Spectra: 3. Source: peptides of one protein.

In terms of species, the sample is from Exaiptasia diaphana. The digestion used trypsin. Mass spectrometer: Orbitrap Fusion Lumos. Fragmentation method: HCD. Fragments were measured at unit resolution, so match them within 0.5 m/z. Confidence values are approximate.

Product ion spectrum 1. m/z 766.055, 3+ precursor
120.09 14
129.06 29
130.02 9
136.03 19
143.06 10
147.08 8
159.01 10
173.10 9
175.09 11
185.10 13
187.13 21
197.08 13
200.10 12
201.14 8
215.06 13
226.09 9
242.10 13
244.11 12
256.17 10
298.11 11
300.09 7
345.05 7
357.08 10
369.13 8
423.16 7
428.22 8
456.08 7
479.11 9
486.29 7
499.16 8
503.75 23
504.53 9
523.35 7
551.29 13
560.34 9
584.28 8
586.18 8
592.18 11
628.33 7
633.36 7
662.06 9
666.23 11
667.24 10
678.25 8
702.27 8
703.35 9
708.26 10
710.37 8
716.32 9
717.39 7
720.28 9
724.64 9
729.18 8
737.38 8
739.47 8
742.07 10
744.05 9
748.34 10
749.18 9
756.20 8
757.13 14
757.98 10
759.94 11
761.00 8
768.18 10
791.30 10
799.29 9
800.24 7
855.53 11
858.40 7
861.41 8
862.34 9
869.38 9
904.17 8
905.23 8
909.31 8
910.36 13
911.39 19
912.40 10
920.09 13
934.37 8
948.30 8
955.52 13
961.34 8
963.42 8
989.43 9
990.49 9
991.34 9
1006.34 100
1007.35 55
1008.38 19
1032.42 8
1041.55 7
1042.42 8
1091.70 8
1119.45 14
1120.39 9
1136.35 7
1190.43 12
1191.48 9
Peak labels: 175.09 -> y1 +R, 423.16 -> y3 +TF, 551.29 -> y4 +K, 666.23 -> y5 +D, 909.31 -> y7 +QD, 1006.34 -> y8 +P, 503.75 -> y8++, 1119.45 -> y9 +L, 560.34 -> y9++, 1190.43 -> y10 +A, 742.07 -> y12++ +YE, 799.29 -> y13++ +D, 920.09 -> y15++ +QL, 955.52 -> y16++ +A, 991.34 -> y17++ +A, 1041.55 -> y18++ +T, 215.06 -> b2 +IT, 586.18 -> b6, 298.11 -> b3-H2O, 369.13 -> b4-H2O, 187.13 -> a2, 120.09 -> imm. F, 136.03 -> imm. Y, 1007.35 -> y8 M+1, 1120.39 -> y9 M+1, 1191.48 -> y10 M+1
Best match: ITTAAQLDYEALPQDDKTFR
Match confidence: high
Competing matches: n/a

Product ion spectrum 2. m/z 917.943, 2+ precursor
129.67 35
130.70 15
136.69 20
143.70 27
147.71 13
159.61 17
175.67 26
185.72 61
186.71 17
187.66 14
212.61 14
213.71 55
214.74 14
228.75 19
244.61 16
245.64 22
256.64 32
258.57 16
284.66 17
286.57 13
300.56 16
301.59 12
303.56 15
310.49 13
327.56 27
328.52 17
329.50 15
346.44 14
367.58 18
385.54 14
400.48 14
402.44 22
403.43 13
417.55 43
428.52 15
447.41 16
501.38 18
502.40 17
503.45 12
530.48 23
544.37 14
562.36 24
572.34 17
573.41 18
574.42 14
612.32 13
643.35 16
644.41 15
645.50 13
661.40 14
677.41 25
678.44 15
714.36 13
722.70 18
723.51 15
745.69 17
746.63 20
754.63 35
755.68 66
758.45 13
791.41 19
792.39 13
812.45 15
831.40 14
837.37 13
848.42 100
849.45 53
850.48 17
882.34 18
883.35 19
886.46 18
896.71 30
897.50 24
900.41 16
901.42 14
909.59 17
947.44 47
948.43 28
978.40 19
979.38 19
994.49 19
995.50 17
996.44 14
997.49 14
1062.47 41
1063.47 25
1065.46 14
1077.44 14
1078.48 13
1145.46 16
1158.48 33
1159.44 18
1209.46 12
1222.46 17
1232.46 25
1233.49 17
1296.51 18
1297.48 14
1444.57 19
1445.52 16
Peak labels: 417.55 -> y3 +NQR, 530.48 -> y4 +I, 677.41 -> y5 +F, 791.41 -> y6 +N, 848.42 -> y7 +G, 947.44 -> y8 +V, 1062.47 -> y9 +D, 1209.46 -> y10 +M(+15.99), 1296.51 -> y11 +S, 754.63 -> y13++ +PD, 1158.48 -> b11, 831.40 -> y7-NH3, 849.45 -> y7 M+1, 948.43 -> y8 M+1, 1063.47 -> y9 M+1, 1159.44 -> b11 M+1, 1297.48 -> y11 M+1
Best match: VINPDSM(+15.99)DVGNFINQR
Match confidence: high
Competing matches: n/a

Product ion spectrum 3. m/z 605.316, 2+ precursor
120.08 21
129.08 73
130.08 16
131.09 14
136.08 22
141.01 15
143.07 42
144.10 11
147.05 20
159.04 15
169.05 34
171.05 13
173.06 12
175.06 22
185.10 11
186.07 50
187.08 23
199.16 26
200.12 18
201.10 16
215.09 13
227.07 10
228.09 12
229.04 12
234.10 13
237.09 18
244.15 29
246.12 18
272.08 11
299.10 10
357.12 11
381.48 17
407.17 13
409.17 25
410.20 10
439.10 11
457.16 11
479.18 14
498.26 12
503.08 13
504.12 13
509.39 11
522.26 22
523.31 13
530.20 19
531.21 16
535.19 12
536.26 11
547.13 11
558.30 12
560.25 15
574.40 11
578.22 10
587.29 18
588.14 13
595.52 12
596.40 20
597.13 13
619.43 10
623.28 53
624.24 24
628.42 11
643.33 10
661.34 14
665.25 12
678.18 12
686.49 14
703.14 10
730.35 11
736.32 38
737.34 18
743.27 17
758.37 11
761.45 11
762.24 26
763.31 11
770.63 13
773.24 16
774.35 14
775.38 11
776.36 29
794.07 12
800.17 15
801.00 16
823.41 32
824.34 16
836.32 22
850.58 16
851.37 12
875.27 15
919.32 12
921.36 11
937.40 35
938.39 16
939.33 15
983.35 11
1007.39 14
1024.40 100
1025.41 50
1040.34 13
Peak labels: 175.06 -> y1 +R, 246.12 -> y2 +A, 409.17 -> y3 +Y, 522.26 -> y4 +L, 623.28 -> y5 +T, 736.32 -> y6 +L, 823.41 -> y7 +S, 937.40 -> y8 +N, 1024.40 -> y9 +S, 186.07 -> b2 +GQ, 587.29 -> b6, 228.09 -> y2-H2O, 169.05 -> b2-NH3, 457.16 -> b5-NH3, 596.40 -> parent-H2O++, 136.08 -> imm. Y, 624.24 -> y5 M+1, 737.34 -> y6 M+1, 824.34 -> y7 M+1, 938.39 -> y8 M+1, 1025.41 -> y9 M+1
Best match: GQSNSLTLYAR
Match confidence: high
Competing matches: n/a

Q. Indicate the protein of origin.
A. Uncharacterized protein (A0A913X787).